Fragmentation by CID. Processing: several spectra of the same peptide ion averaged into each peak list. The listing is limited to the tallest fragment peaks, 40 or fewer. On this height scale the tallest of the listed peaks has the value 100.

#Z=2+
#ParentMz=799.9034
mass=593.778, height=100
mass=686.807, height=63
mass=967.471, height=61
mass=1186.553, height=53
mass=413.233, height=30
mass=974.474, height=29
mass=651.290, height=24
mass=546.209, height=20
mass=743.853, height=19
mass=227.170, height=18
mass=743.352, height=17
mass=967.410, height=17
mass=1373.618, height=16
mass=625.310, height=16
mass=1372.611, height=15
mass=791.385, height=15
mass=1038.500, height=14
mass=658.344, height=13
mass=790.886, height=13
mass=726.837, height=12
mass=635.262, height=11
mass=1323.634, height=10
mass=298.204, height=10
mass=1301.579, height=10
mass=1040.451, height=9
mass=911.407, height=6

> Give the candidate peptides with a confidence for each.
LIADPDC[+57.0215]RPWVEK
Chance of being right: 0.99
Close rivals: none in contention

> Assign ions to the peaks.
227.170 is b2, 298.204 is b3, 413.233 is b4, 593.778 is y9++, 625.310 is b6, 651.290 is y10++, 658.344 is y5, 686.807 is y11++, 726.837 is b12++, 743.352 is y12++, 743.853 is y12++ 13C, 790.886 is precursor-H2O++, 791.385 is precursor-NH3++, 974.474 is y7, 1038.500 is b9, 1186.553 is y9, 1301.579 is y10, 1323.634 is b11, 1372.611 is y11, 1373.618 is y11 13C

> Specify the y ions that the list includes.
y5, y7, y9, y10, y11 and y12.